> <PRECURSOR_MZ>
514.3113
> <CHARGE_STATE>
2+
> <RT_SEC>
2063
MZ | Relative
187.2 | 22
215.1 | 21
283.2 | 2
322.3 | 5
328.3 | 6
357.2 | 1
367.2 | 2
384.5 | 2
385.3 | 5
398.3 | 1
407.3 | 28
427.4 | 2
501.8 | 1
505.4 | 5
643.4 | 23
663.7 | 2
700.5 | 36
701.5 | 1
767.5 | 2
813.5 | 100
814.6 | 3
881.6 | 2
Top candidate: TILGPTANIK
How sure: good, 90%
Modified residues: none
Elemental formula: C46H82N12O14
Monoisotopic mass: 1026.6073 Da
Precursor mass error: +0.7 ppm
Bond coverage: 4 of 9
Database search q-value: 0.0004
Precursor neutral mass: 1026.608 Da
Identified fragments:
ion	m/z
y6	643.4
y6++	322.3
y7	700.5
y8	813.5
y8++	407.3
b2	215.1
b3	328.3
b4	385.3
b9	881.6
y4-H2O	427.4
b4-H2O	367.2
a2	187.2
precursor-H2O++	505.4
y7 isotope	701.5
y8 isotope	814.6

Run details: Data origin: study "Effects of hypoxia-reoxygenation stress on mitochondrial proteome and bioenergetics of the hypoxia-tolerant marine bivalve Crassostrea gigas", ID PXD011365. Species of origin: Magallana gigas. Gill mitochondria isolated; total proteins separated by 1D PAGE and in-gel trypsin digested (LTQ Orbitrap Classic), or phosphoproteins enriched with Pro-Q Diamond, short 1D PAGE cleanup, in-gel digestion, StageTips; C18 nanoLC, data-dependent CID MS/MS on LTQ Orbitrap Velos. Conditions of this sample: material: gill mitochondria. Digestion protease: trypsin. Fragmentation type: CID. Fragment m/z values are accurate only to about 0.5.